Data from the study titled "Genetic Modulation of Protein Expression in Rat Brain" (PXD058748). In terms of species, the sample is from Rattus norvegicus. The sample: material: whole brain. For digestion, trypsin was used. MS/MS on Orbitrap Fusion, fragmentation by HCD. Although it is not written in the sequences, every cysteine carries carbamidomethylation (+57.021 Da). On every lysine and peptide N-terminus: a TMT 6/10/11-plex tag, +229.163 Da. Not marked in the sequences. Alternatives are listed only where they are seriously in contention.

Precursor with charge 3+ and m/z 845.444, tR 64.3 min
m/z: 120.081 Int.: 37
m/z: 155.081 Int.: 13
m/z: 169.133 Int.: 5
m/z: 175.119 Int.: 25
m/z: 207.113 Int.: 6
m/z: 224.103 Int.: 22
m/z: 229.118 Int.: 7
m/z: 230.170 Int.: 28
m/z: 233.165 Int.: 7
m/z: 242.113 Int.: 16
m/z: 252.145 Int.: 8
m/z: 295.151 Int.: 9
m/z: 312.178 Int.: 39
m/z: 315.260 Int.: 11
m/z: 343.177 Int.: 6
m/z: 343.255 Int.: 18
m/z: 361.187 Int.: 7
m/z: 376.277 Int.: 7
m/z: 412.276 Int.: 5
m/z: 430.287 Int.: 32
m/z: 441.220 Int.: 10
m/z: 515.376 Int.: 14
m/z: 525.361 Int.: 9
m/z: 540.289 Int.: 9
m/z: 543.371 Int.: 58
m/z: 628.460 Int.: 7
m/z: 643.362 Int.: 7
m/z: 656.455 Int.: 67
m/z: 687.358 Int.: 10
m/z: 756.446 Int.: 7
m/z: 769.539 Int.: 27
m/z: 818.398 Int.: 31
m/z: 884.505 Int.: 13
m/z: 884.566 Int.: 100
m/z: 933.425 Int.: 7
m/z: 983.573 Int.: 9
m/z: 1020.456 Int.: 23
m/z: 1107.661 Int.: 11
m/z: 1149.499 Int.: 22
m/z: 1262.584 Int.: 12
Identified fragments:
175.12  y1+
312.18  y2+
441.22  y3+
540.29  y4+
687.36  y5+
818.40  y6+
933.43  y7+
1020.46  y8+
1149.50  y9+
1262.58  y10+
343.26  b1+
430.29  b2+
543.37  b3+
656.46  b4+
769.54  b5+
884.57  b6+
295.15  y2-NH3+
412.28  b2-H2O+
525.36  b3-H2O+
1107.66  b9-H2O+
315.26  a1+
515.38  a3+
628.46  a4+
155.08  internal PG
224.10  internal PGS-H2O
229.12  internal LD
242.11  internal PGS
120.08  immonium F
230.17  intact tag
ID: ISLLLDPGSFLESDMFVEHR
Est. probability: 0.99
Formula: C112[13C]4H181N26[15N]O34S | Bonds covered: 16 of 19 | Protein match: Propionyl-CoA carboxylase beta chain, mitochondrial (Pccb, P07633) | Organism: Rattus norvegicus | Observed mass: 2533.310 Da | Order not shown by the fragments: P7-F10